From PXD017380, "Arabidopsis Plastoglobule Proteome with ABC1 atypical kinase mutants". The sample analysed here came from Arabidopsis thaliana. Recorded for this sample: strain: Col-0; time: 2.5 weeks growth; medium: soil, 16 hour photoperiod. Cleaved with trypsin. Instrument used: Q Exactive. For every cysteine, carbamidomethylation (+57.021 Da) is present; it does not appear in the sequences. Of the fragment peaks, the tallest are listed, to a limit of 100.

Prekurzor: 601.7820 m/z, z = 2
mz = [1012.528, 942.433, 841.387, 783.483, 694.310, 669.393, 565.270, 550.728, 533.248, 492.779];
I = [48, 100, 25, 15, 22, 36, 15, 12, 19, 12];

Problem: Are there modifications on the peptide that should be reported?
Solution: Yes. Present: oxidation on M1.

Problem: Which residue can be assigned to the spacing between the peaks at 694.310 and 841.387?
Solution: Observed difference: 147.077. Matching residue: phenylalanine (F). Residue mass: 147.068.

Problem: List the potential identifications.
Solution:
  M[+15.9949]ITFEEFNR (prob. 0.99)

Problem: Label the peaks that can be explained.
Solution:
- 565.27: y4
- 694.31: y5
- 841.39: y6
- 942.43: y7

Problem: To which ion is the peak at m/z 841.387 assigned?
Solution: m/z 841.387 is labelled y6, which refers to the last 6 residues (FEEFNR), charge 1+.

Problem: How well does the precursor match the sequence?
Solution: Expected m/z 601.7792; deviation +4.7 ppm.

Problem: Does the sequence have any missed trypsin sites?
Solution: No site was missed.

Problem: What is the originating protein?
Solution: Carboxyvinyl-carboxyphosphonate phosphorylmutase, chloroplastic (AN1_LOCUS2281, A0A5S9VFC2), residues 310 to 318 (shared; other genes: 3).